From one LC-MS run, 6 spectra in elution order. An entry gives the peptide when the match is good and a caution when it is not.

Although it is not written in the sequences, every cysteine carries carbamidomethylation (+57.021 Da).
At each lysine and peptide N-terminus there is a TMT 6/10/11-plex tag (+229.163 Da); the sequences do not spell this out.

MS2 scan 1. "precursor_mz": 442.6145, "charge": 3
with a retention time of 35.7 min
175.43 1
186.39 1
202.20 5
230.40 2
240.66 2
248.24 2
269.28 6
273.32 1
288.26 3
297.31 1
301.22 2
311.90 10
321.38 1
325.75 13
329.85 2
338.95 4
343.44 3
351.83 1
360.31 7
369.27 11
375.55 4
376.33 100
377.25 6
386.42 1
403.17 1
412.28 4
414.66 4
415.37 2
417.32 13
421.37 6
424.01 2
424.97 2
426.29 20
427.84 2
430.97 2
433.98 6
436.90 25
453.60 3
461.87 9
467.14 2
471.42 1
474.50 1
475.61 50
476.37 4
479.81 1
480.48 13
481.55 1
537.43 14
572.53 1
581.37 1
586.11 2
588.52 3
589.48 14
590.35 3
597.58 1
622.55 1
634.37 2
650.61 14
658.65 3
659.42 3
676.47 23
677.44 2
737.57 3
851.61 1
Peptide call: IHGLSNVK, 0.99
Modified residues: only the fixed ones
Monoisotopic mass: 1324.8233 Da
Precursor mass error: -1.2 ppm
Matched peaks:
m/z 269.28: b3^2+
m/z 325.75: b4^2+
m/z 338.95: y4^2+
m/z 343.44: b1
m/z 360.31: b5-H2O^2+
m/z 369.27: b5^2+
m/z 376.33: y1
m/z 377.25: y1 M+1
m/z 417.32: b6-H2O^2+
m/z 426.29: b6^2+
m/z 436.90: prec-H2O^3+
m/z 475.61: y2 or b7^2+
m/z 480.48: b2
m/z 481.55: b2 M+1
m/z 537.43: b3
m/z 589.48: y3
m/z 590.35: y3 M+1
m/z 650.61: b4
m/z 676.47: y4
m/z 677.44: y4 M+1
m/z 737.57: b5

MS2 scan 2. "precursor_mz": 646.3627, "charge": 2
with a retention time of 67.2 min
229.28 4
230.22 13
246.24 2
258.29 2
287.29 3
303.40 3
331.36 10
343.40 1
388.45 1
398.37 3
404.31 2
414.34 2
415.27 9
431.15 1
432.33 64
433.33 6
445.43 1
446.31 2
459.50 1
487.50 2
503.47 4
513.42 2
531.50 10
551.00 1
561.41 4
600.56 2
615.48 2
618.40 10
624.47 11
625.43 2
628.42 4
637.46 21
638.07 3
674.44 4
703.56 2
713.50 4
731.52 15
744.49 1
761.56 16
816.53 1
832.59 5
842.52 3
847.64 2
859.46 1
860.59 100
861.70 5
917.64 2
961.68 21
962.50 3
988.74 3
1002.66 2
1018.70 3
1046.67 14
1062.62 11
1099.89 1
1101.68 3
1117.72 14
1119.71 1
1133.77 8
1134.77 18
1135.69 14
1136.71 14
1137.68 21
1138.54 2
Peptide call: TTVSLEWAR, 0.99
Modified residues: only the fixed ones
Monoisotopic mass: 1290.7135 Da
Precursor mass error: -2.0 ppm
Matched peaks:
m/z 229.28: y2-NH3
m/z 246.24: y2
m/z 303.40: a1
m/z 331.36: b1
m/z 415.27: y3-NH3
m/z 432.33: y3 or b2
m/z 503.47: a3
m/z 513.42: b3-H2O
m/z 531.50: b3
m/z 561.41: y4
m/z 600.56: b4-H2O
m/z 618.40: b4
m/z 637.46: prec-H2O^2+
m/z 674.44: y5
m/z 703.56: a5
m/z 713.50: b5-H2O
m/z 731.52: b5
m/z 761.56: y6
m/z 832.59: a6
m/z 860.59: y7
m/z 861.70: y7 M+1
m/z 961.68: y8
m/z 962.50: y8 M+1
m/z 1018.70: a7
m/z 1046.67: b7
m/z 1117.72: b8

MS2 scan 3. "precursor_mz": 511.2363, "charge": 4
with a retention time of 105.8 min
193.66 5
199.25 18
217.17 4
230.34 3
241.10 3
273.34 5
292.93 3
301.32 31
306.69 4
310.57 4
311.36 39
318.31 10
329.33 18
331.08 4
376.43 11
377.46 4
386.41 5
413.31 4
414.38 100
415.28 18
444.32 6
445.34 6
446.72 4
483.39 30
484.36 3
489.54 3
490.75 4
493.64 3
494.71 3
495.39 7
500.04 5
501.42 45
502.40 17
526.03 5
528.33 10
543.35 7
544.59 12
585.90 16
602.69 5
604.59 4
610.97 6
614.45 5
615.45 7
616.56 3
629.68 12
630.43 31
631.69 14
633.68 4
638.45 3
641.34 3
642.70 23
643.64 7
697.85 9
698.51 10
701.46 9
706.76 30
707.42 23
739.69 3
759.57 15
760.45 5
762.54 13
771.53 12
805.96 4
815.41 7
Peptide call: AISEELDHALNDM(+15.99)TSI plus a calcium ion in place of two protons (+37.947 Da), site not determined, 0.40
Matched peaks:
m/z 273.34: a1
m/z 301.32: b1
m/z 386.41: a2
m/z 414.38: b2
m/z 415.28: b2 M+1
m/z 483.39: b3-H2O
m/z 484.36: b3-H2O M+1
m/z 501.42: b3
m/z 502.40: b3 M+1
m/z 528.33: y9^2+
m/z 585.90: y10^2+
m/z 630.43: b4
m/z 642.70: y11^2+
m/z 697.85: y12-H2O^2+
m/z 706.76: y12^2+
m/z 759.57: b5
m/z 760.45: b5 M+1
m/z 762.54: y13-H2O^2+
m/z 771.53: y13^2+

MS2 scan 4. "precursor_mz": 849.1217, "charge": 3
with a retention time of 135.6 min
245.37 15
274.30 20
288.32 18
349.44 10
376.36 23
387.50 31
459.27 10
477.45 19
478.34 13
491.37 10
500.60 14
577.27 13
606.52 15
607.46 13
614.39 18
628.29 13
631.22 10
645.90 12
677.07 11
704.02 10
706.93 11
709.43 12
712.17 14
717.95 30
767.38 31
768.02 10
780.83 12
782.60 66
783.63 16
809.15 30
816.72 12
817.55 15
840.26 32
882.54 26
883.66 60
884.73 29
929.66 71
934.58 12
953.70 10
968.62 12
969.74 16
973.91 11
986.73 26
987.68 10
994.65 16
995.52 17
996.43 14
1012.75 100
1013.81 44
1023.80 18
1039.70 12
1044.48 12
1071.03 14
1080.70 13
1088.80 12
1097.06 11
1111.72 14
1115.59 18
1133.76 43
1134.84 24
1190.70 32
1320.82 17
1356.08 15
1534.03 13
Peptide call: IAAEN(+0.98)SIGM(+15.99)GPFVETPNALVIR, 0.95
Modified residues: deamidation on N5 and oxidation on M9
Monoisotopic mass: 2544.3461 Da
Precursor mass error: -1.1 ppm
Matched peaks:
m/z 288.32: y2
m/z 387.50: y3
m/z 500.60: y4
m/z 614.39: b4
m/z 706.93: y13^2+
m/z 717.95: b12^2+
m/z 767.38: b13^2+
m/z 780.83: y14^2+
m/z 782.60: y7
m/z 783.63: y7 M+1
m/z 809.15: y15^2+
m/z 882.54: b15^2+
m/z 883.66: y8
m/z 884.73: y8 M+1
m/z 929.66: b7
m/z 968.62: b8-H2O
m/z 986.73: b8
m/z 987.68: b8 M+1
m/z 994.65: y9-H2O
m/z 1012.75: y9
m/z 1013.81: y9 M+1
m/z 1023.80: b18^2+
m/z 1111.72: y10
m/z 1115.59: b9-H2O
m/z 1133.76: b9
m/z 1134.84: b9 M+1
m/z 1190.70: b10
m/z 1534.03: b13

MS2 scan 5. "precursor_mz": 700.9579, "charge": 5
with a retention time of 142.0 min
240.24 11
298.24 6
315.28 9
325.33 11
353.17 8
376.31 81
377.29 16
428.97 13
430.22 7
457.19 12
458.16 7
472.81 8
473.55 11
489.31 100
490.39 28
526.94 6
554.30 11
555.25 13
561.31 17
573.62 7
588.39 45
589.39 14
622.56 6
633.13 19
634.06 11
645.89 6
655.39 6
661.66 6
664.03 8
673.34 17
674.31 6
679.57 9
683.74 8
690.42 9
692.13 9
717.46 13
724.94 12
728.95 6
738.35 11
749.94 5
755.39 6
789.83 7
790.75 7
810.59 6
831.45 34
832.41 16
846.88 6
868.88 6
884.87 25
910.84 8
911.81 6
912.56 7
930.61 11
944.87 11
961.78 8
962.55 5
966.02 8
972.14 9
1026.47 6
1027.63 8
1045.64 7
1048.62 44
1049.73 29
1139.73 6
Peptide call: LNDHFPLVVWQTGSGTQTNMNVNEVISNR picked at isotope +1, 0.98
Modified residues: only the fixed ones
Monoisotopic mass: 3498.7517 Da
Matched peaks:
m/z 315.28: a1
m/z 376.31: y3
m/z 377.29: y3 M+1
m/z 428.97: b5^2+
m/z 457.19: b2
m/z 489.31: y4
m/z 490.39: y4 M+1
m/z 554.30: b3-H2O
m/z 555.25: b3-NH3
m/z 588.39: y5
m/z 589.39: y5 M+1
m/z 633.13: b9^2+
m/z 717.46: y6
m/z 810.59: y14^2+
m/z 831.45: y7
m/z 832.41: y7 M+1
m/z 910.84: y17^2+
m/z 930.61: y8
m/z 961.78: y18^2+
m/z 1027.63: y9-NH3
m/z 1048.62: b7-H2O
m/z 1049.73: b7-H2O M+1

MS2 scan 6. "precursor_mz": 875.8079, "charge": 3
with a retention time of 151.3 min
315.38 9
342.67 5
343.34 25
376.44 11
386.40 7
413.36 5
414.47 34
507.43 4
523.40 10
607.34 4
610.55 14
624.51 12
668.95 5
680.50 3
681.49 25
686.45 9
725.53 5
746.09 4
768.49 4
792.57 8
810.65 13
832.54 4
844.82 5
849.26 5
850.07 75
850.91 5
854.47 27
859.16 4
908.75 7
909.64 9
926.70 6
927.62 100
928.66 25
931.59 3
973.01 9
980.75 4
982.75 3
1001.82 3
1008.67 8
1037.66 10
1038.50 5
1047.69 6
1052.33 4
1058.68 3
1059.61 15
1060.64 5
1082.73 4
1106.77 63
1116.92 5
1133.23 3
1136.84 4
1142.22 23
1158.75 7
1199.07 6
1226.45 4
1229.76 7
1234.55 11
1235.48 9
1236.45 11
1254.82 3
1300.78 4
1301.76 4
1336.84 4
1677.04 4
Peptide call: unidentified

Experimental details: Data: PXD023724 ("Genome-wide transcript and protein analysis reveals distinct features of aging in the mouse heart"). The origin of the sample is Mus musculus. Sample details: strain: Diversity Outbred; material: heart; mixed in run: 10 mice of ages 6, 12 and 18 months, both sexes. The proteins underwent trypsin digestion. Spectra were recorded on Orbitrap Fusion using CID fragmentation. Fragment masses are of low resolution, good to about 0.5 m/z.